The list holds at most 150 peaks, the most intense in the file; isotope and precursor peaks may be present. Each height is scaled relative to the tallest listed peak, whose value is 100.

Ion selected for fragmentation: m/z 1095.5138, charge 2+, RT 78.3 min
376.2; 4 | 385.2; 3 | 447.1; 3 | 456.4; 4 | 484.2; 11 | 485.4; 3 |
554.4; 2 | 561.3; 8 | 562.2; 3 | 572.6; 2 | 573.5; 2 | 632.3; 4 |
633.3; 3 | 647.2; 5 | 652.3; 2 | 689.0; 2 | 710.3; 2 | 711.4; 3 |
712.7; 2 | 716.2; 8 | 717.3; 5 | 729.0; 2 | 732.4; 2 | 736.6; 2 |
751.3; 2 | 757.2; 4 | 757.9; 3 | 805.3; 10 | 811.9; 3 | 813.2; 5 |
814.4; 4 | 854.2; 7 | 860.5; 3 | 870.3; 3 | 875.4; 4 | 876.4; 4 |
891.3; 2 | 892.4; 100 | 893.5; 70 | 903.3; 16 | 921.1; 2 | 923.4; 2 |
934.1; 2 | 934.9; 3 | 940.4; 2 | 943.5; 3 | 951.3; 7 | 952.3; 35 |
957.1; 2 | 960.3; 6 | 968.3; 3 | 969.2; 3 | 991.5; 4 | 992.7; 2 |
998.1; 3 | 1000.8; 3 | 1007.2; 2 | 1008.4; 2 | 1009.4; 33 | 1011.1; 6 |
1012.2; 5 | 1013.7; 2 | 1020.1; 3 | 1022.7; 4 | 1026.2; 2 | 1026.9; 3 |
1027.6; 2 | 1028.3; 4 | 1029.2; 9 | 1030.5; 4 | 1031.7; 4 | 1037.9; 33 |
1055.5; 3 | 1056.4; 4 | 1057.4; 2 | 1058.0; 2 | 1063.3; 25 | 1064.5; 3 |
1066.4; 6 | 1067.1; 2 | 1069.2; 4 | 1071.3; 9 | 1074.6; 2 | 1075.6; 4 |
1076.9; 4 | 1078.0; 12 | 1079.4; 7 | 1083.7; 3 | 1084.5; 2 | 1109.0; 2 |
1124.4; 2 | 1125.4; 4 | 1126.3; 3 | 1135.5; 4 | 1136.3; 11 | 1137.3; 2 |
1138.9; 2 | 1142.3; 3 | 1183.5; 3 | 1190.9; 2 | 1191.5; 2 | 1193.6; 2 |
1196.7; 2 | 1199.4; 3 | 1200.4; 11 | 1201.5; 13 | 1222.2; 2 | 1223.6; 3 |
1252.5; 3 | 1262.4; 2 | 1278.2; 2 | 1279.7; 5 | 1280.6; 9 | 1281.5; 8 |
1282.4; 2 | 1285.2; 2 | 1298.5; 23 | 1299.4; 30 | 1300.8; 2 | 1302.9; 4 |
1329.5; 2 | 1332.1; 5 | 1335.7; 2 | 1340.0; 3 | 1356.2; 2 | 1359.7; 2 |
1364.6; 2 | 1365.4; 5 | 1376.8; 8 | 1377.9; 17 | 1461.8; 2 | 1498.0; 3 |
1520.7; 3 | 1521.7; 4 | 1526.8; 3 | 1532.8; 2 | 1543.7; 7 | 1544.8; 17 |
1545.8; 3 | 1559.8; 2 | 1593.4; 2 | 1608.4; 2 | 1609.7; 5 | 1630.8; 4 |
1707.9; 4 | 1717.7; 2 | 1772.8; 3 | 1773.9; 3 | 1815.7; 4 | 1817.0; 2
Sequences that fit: {"(ac)-MNPVYS(ph)PGSSGVPYANAK(tmt)": "firm, 98%"}
Chemical formula: C91[13C]4H146N22[15N]O32PS
Mass error: +2.9 ppm
Intensity explained: 46%
Backbone bonds with an ion: 15 of 17
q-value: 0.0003
From protein: Myelin-associated neurite-outgrowth inhibitor (FAM168B, A1KXE4)
Location: 1-18
Taxon: Homo sapiens
Order not fixed by the main ion series: P13-Y14, N16-A17
Annotation: 376.2 = y1 | 385.2 = b3 | 484.2 = b4 | 485.4 = b4 isotope | 561.3 = y3 | 562.2 = y3 isotope | 632.3 = y4 | 647.2 = b5 | 716.2 = b6-H3PO4 | 805.3 = y14-H3PO4++ | 870.3 = b8-H3PO4 | 875.4 = y6-NH3 | 892.4 = y6 | 893.5 = y6 isotope | 903.3 = y15++ or y16-H3PO4++ | 940.4 = a8 | 951.3 = b8-NH3 | 952.3 = y16++ | 968.3 = b8 | 991.5 = y7 | 1009.4 = y17++ | 1055.5 = b9 | 1125.4 = b10-NH3 | 1126.3 = b10-NH3 isotope | 1142.3 = b10 | 1199.4 = b11 | 1200.4 = b12-H3PO4 | 1279.7 = y11 | 1280.6 = b12-H2O | 1298.5 = b12 | 1359.7 = y12-NH3 | 1376.8 = y12 | 1543.7 = y13 | 1707.9 = y15-H3PO4

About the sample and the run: The sample was taken from Homo sapiens. Recorded for this sample: strain: HEK293T; material: cells; extract: phosphopeptide enrichment (Fe-NTA); fraction: 5. Proteolytic enzyme: trypsin. Fragment spectra were generated by CID and measured on Orbitrap Fusion Lumos. Low-resolution MS/MS; allow 0.5 m/z on fragment masses.